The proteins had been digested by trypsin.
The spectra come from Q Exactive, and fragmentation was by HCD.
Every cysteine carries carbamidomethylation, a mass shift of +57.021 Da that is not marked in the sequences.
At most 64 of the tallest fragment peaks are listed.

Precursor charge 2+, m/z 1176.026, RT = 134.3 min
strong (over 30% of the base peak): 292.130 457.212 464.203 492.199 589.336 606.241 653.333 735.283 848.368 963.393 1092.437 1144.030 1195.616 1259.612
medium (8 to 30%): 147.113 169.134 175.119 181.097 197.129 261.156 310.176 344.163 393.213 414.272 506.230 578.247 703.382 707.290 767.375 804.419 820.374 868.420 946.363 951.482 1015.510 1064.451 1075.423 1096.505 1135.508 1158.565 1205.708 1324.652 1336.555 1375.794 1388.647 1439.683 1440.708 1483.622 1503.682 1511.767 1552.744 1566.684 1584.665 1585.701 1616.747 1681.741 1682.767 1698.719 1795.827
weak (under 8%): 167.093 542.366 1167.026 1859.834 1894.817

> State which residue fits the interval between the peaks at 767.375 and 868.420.
The spacing of 101.045 matches threonine (T), whose residue mass is 101.048.

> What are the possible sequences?
[Gln->pyro-Glu]-QWGHNELDEPFFTNPVM[Oxidation]YK (prob. 0.99)

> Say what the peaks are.
ion	m/z
y1	147.113
internal PV-CO	169.134
internal PV	197.129
y2	310.176
internal PVM[Oxidation]	344.163
y3-CH4SO	393.213
y3	457.212
a4	464.203
b4	492.199
a5	578.247
y5-CH4SO	589.336
b5	606.241
y5	653.333
y6-CH4SO	703.382
a6	707.290
b6	735.283
y6	767.375
y7-CH4SO	804.419
a7	820.374
b7	848.368
y7	868.420
b8-NH3	946.363
b8	963.393
b9	1092.437
precursor-CH4SO(2+)	1144.030
precursor-H2O(2+)	1167.026
y10-CH4SO	1195.616
y10	1259.612
y11-CH4SO	1324.652
b11	1336.555
y11	1388.647
y12-CH4SO	1439.683
b12	1483.622
y12	1503.682
b13	1584.665
b14	1698.719
y15	1859.834

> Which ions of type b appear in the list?
b4, b5, b6, b7, b8, b9, b11, b12, b13 and b14.